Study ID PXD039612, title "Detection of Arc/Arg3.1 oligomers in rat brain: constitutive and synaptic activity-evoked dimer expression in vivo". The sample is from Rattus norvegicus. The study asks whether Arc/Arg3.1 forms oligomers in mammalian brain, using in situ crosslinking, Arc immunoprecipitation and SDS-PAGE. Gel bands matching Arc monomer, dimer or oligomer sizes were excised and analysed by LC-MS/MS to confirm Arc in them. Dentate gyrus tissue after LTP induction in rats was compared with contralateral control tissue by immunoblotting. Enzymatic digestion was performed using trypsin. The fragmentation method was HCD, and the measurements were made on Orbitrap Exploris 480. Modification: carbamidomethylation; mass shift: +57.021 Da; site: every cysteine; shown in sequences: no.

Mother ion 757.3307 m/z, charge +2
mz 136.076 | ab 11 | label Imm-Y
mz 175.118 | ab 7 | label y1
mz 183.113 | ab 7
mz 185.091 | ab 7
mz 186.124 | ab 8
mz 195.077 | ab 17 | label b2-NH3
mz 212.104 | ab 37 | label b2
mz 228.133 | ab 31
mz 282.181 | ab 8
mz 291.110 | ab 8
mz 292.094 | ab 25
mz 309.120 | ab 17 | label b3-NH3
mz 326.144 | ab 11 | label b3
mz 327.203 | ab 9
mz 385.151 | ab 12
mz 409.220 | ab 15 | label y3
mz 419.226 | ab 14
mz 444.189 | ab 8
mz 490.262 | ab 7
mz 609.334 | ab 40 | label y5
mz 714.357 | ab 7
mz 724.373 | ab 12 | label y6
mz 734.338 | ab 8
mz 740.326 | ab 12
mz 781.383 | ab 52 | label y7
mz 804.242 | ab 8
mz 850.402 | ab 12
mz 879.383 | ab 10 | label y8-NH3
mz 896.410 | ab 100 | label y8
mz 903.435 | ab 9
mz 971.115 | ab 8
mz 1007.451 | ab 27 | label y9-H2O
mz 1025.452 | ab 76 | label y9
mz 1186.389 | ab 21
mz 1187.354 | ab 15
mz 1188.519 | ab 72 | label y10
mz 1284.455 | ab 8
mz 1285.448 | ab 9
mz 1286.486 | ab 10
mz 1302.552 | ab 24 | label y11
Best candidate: NPNYEN(deam)GDSLSFR (very high)
Mods: deamidation on N6
Bonds covered: 9 of 12
Protein match: TBC1 domain family, member 19 (Tbc1d19, A6IJF4)
Position in protein: 167-179
Neutral mass: 1512.647 Da
Order not shown by the fragments: N1-P2, S9-L10, S11-F12